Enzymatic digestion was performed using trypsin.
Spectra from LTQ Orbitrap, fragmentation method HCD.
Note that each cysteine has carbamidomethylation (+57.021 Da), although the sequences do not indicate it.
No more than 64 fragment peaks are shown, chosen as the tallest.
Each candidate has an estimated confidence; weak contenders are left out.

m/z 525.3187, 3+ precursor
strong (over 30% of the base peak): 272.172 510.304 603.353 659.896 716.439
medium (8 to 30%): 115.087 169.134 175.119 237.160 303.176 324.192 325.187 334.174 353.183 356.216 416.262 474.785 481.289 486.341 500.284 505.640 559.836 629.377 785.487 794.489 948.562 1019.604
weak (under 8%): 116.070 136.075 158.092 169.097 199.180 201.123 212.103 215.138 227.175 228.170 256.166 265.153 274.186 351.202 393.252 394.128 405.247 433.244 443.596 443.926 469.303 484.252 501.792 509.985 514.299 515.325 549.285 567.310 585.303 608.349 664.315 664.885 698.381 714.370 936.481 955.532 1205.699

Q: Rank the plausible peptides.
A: [+28.0313]-NLLSVAYK[+28.0313]NVIGAR - fairly confident, 90%

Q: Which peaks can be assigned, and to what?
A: 115.087 -> a1, 136.075 -> imm. Y, 158.092 -> y1-NH3, 175.119 -> y1, 199.180 -> internal-LL-CO, 201.123 -> internal-LS, 227.175 -> internal-LL, 228.170 -> a2, 256.166 -> b2, 303.176 -> y3, 334.174 -> internal-VAY, 393.252 -> y7++, 416.262 -> y4, 474.785 -> y8++, 501.792 -> y9-NH3++, 510.304 -> y9++, 515.325 -> y5, 559.836 -> y10++, 603.353 -> y11++, 629.377 -> y6, 659.896 -> y12++, 716.439 -> y13++, 948.562 -> y8, 1019.604 -> y9, 1205.699 -> y11

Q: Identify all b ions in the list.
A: b2.

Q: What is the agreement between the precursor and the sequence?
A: Referenced to the computed m/z of 525.3190, the error is -0.6 ppm.

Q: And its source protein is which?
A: 14-3-3 protein epsilon (Ywhae, P62259), residues 43 to 56.

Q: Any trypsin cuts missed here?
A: No missed cleavages.